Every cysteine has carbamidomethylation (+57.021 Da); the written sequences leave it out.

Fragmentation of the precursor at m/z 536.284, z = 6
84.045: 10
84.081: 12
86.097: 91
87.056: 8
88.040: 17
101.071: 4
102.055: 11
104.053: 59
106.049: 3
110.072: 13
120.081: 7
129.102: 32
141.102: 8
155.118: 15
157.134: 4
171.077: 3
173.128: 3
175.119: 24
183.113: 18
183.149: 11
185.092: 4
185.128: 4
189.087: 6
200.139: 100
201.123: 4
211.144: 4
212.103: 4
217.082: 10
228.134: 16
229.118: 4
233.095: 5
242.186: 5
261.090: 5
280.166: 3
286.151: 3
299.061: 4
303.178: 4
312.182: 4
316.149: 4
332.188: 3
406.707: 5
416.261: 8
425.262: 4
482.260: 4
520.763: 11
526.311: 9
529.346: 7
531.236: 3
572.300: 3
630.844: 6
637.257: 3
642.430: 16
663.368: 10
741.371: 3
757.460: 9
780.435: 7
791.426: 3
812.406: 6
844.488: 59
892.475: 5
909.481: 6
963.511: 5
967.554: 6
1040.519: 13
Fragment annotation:
84.045  imm(E-H2O)
84.081  imm(K-NH3)
86.097  imm(L/I)
87.056  imm(N)
88.040  imm(D)
101.071  imm(Q)
102.055  imm(E)
104.053  imm(M)
110.072  imm(H)
175.119  y1
233.095  a2
261.090  b2
332.188  y5(2+)
406.707  b7(2+)
425.262  y3
482.260  y8(2+)
520.763  b9(2+)
526.311  y4
531.236  b4
630.844  y11(2+)
663.368  y5
741.371  b6
791.426  y6
812.406  b7
892.475  y7
963.511  y8
1040.519  b9
Proposed sequence: MENRPLALDMPLSELKNPSIATQHTLHR
Assignment confidence: almost certain, 99%
Monoisotopic mass: 3211.6594 Da; Share of listed intensity explained: 46%; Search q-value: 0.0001; Organism: Myxococcus xanthus; Observed mass: 3211.660 Da; Stretches of unproven order: M1-E2, N3-R4, P5-L6, L8-D9, M10-N17, P18-I20, L26-H27
Likely co-fragmented peptide: NISDLLLQR (2+, m/z 536.31): b2 228.134, y2 303.178, y3 416.261, y4 529.346, y5 642.430, y6 757.460, y7 844.488

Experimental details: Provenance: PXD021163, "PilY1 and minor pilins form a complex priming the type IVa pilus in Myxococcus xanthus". Organism of origin: Myxococcus xanthus DK 1622. The sample: strain: DK1622 derivative. The proteins underwent trypsin digestion. Which instrument? Q Exactive.